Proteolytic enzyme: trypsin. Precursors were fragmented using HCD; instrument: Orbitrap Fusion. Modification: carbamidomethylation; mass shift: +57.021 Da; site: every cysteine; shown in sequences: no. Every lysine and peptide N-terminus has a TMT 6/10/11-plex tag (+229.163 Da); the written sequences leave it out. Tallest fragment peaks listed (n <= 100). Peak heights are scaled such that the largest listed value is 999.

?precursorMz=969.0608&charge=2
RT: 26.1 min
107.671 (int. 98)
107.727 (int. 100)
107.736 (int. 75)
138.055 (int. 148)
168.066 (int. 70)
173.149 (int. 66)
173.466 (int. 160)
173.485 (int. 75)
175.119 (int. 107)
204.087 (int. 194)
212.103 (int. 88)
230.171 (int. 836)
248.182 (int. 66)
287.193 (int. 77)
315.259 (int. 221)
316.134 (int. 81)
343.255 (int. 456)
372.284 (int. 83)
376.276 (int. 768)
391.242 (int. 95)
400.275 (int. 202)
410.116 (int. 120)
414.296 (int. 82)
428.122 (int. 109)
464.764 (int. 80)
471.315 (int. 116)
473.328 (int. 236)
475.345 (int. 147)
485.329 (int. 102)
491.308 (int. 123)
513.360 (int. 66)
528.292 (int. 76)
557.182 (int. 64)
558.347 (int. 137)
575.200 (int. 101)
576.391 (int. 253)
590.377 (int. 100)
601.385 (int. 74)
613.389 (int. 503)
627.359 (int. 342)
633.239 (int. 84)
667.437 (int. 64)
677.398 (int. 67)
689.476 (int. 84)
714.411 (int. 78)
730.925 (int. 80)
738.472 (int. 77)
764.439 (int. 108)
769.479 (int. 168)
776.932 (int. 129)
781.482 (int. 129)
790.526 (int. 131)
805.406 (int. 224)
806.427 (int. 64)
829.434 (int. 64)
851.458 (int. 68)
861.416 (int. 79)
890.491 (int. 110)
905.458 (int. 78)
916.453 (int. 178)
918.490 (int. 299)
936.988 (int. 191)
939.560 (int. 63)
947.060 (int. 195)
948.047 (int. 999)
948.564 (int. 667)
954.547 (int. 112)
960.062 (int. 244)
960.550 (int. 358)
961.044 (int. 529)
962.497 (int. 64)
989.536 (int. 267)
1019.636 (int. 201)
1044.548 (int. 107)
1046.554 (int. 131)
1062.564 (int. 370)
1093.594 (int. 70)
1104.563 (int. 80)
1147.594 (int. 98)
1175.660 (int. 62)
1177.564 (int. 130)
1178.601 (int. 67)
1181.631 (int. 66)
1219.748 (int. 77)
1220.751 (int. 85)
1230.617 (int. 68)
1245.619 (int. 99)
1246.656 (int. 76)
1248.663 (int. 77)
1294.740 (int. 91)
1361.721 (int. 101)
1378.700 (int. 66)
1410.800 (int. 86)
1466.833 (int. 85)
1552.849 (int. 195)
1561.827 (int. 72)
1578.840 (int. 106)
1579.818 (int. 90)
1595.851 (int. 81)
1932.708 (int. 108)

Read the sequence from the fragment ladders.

The precursor at m/z 969.0608 with charge 2+ has a neutral mass of 1936.107 Da.

y ladder as read from the C-terminus, with water plus a proton (19.018) as the base:
y1 376.276: +357.258 = K(+229.16)
y2 475.345: +99.069 = V
y3 576.391: +101.046 = T
y4 689.476: +113.085 = L/I
y5 790.526: +101.050 = T
y(n) 1019.636: +229.110 = possibly Q + T
y(n) 1219.748: +200.112 = possibly L/I + S, or T + V
From the end of the y ladder to the whole peptide (MH+): 717.37 = an unread stretch

The b-ion series, read from the N-terminus, with a start of 1.007 (one proton):
b1 287.193: +286.186 = G with the terminal +229.16
b2 400.275: +113.082 = L/I
b3 471.315: +71.040 = A
b4 558.347: +87.032 = S
b6 805.406: +247.059 = possibly C(+57.02) + S
b7 918.490: +113.084 = L/I
b8 989.536: +71.046 = A
b9 1046.554: +57.018 = G
b10 1147.594: +101.040 = T
b12 1361.721: +214.127 = possibly L/I + T
b14 1561.827: +200.106 = possibly L/I + S, or T + V
Remainder from the last b ion to MH+ minus water: 357.28 = K(+229.16)

b 558.347 plus y 1219.748 differs from the neutral mass plus two protons by 160.03 = C(+57.02)
b 805.406 plus y 1219.748 differs from the neutral mass plus two protons by 87.03 = S

The match is the peptide GLASCSLAGTTLTVK. Its calculated mass is 1936.107 Da. Telling L from I takes more than these masses.

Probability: 0.99
Peaks accounted for:
ion	m/z
y1	376.276
y2	475.345
y3	576.391
y4	689.476
y5	790.526
y8	1019.636
y10	1219.748
y12	1466.833
b1	287.193
b2	400.275
b3	471.315
b4	558.347
b6	805.406
b7	918.490
b8	989.536
b9	1046.554
b10	1147.594
b11	1248.663
b12	1361.721
b14	1561.827
b11-H2O	1230.617
a2	372.284
prec-H2O^2	960.062
prec-NH3^2	960.550
whole tag	230.171
prec-NH3^2 13C	961.044
y10 13C	1220.751